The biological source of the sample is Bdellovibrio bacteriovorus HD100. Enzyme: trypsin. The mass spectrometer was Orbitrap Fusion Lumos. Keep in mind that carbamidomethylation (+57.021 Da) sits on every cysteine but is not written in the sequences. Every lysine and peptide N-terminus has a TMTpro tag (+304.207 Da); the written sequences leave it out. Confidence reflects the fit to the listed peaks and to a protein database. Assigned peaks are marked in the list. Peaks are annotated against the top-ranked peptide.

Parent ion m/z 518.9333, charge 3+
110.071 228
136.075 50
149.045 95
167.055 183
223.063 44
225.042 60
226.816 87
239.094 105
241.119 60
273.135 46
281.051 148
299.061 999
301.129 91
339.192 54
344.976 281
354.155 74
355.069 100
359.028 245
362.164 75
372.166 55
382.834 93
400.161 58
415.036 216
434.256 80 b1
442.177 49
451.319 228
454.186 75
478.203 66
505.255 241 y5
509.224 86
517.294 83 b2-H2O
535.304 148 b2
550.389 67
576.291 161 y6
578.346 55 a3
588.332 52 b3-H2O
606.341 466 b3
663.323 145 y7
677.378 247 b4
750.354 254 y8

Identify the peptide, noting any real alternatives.
1) ETAAQSSAGAAMR	0.99

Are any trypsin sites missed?
No.

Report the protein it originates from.
Uncharacterized protein (Bd0962, Q6MP98), residues 96 to 108.

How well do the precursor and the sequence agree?
That is an error of -0.8 ppm, since the calculated m/z is 518.9337.

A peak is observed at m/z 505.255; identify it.
The identity of the m/z 505.255 peak is y5: the last 5 residues (GAAMR), charge 1+.